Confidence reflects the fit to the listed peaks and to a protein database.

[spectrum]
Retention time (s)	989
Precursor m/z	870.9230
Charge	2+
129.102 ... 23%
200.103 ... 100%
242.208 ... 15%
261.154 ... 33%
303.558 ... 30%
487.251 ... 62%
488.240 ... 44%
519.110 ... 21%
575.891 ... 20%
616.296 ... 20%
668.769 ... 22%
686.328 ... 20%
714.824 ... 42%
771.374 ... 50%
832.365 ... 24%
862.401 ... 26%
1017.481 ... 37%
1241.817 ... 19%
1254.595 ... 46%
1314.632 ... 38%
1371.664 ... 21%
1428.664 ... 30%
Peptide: AQLGGPEAGKSEQ(+0.98)PENK (99%)
Matched intensity: 77%
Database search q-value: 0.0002
Protein: Heat shock protein beta-1 (HSPB1, Q3T149)
Observed mass: 1739.831 Da
Order not shown by the fragments: A1-Q2, P6-A8, G9-K10, S11-E12, P14-E15, N16-K17
Labelled peaks:
261.154	y2
487.251	y4
616.296	y5
832.365	y7
1017.481	y9
1314.632	y12
1371.664	y13
686.328	y13(2+)
1428.664	y14
714.824	y14(2+)
771.374	y15(2+)
200.103	b2
1254.595	b13
129.102	y1-H2O
862.401	precursor-NH3(2+)

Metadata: The sample was prepared from Bos taurus. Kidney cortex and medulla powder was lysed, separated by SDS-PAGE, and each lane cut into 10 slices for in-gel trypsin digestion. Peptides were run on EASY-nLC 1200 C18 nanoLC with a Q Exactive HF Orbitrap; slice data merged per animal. Experimental condition: strain: German Holstein; material: kidney cortex and medulla; medium: total mixed ration, 15% crude protein. The protease used was trypsin. Instrument: Q Exactive HF.